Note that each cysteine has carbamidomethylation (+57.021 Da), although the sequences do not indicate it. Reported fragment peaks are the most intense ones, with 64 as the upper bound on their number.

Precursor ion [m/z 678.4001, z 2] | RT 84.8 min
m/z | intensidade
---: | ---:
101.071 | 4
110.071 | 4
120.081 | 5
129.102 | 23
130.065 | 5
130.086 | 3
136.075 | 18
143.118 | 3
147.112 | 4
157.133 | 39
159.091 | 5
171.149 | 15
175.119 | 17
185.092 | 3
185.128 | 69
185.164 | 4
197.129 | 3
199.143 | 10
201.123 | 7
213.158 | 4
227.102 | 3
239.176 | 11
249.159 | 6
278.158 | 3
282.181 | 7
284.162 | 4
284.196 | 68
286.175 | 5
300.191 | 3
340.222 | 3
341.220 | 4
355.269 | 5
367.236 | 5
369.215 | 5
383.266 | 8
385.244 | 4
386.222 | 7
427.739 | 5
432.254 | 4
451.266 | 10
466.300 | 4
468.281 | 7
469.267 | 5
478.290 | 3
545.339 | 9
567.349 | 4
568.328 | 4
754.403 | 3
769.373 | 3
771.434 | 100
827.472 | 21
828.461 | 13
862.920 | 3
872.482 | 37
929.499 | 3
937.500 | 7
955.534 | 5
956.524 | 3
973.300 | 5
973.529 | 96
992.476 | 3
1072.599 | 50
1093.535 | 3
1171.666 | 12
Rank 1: AIVVTTPEISAVR
Match confidence: 0.99
Other candidates: none found
Modified residues: none; Chemical formula: C60H106N16O19; Theoretical neutral mass: 1354.7820 Da; Matched intensity: 72%; Bonds covered: 8 of 12; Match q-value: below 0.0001; From protein: Septum site-determining protein MinD (BATR1942_11760, A0ABN3ZBF1); Position in protein: 139-151; Observed mass: 1354.786 Da
Annotated peaks:
175.119  y1
432.254  y4
545.339  y5
771.434  y7
386.222  y7^2
872.482  y8
973.529  y9
1072.599  y10
1171.666  y11
185.128  b2
284.196  b3
383.266  b4
754.403  y7-NH3
427.739  y8-H2O^2
466.300  b5-H2O
567.349  b6-H2O
157.133  a2
355.269  a4
171.149  int(VV-CO)
185.164  int(IV-CO)
199.143  int(VV)
201.123  int(VT)
213.158  int(IV)
227.102  int(PE)
282.181  int(VVT-H2O)
300.191  int(VVT)

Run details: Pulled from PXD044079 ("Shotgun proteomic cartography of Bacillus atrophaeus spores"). The sample under study is from Bacillus atrophaeus ATCC 9372. Conditions of this sample: strain: ATCC 9372; material: spores; extract: SDS-PAGE single band, trypsin digest. Protein digestion was performed with trypsin. Spectrometer: Q Exactive HF.